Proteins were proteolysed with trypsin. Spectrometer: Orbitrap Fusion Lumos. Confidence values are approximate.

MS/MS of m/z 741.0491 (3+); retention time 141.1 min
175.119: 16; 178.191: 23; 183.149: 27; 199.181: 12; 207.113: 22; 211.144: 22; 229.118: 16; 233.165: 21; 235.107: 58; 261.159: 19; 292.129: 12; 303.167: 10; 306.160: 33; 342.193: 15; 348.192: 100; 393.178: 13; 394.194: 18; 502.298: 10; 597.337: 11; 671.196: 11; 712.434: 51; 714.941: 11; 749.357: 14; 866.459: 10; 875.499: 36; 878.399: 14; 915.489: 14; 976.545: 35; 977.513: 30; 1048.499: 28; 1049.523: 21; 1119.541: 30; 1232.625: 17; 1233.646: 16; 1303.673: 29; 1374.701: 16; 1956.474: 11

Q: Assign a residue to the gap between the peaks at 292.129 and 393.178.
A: Gap 101.049: threonine (T), residue mass 101.048.

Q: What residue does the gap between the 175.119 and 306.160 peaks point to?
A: The separation is 131.041, consistent with methionine (M) at residue mass 131.040.

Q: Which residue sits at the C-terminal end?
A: R (arginine).

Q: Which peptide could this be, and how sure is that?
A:
#1 AGYTPIMLAALAAVEAEKDMR (confidence 99%)

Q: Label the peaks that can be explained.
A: 175.12 y1+, 306.16 y2+, 749.36 y6+, 878.40 y7+, 1048.50 y9+, 1119.54 y10+, 1232.63 y11+, 1303.67 y12+, 1374.70 y13+, 866.46 y16++, 292.13 b3+, 393.18 b4+

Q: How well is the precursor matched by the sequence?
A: Theoretical m/z = 741.0500, thus error = -1.3 ppm.

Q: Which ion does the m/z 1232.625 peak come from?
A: Ion: y11+. m/z: 1232.625. Corresponds to the last 11 residues (LAAVEAEKDMR), charge 1+.

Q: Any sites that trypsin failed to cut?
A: 1 (after K18).

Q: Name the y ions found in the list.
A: y1, y2, y6, y7, y9, y10, y11, y12, y13 and y16.